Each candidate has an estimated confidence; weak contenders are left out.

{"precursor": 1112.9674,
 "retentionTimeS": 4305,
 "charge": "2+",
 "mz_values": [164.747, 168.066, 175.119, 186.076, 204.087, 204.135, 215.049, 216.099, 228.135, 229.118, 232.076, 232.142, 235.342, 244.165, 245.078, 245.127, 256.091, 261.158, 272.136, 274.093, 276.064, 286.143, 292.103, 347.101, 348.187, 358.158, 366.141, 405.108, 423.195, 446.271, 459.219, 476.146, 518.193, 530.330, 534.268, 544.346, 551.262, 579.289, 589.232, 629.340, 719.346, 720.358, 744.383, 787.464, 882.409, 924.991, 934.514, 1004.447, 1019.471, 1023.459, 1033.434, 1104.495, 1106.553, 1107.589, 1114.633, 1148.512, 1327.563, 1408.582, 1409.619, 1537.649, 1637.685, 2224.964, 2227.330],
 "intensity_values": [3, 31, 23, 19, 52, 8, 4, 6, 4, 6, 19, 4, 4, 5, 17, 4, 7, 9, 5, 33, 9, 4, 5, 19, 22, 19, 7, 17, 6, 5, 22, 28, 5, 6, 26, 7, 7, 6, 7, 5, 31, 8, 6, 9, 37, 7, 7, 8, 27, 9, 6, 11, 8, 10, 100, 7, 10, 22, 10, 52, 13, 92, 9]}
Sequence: AC(+57.02)DELVEEMEHYGQWSGGK [0.99]
Molecular formula: C94H137N25O34S2 | Theoretical neutral mass: 2223.9201 Da | Explained intensity: 34% | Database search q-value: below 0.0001 | From protein: Procollagen-lysine,2-oxoglutarate 5-dioxygenase 2 (PLOD2, A0AC11B744) | Residues: 598-616 | Taxon: Ovis aries | Precursor neutral mass: 2223.920 Da | Order not shown by the fragments: A1-C2, E8-M9, G13-Q14, G18-K19
Peak identities: 1537.649 y13, 882.409 y8, 719.346 y7, 476.146 b4, 1019.471 y9, 534.268 y5, 1408.582 y12, 348.187 y4, 232.076 b2, 347.101 b3, 405.108 internal-C(+57.02)DE, 261.158 y3, 204.135 y2, 1148.512 y10, 589.232 b5, 518.193 internal-C(+57.02)DEL

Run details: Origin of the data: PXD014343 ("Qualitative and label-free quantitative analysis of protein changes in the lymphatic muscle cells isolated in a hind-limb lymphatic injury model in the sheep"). Organism(s): Ovis aries. Conditions of this sample: material: primary lymphatic muscle cells (cultured); medium: DMEM high glucose with 10% fetal bovine serum; pooling: cells pooled from three sheep by leg of origin. Proteins were subjected to digestion with trypsin. The experiment used Q Exactive as its mass spectrometer.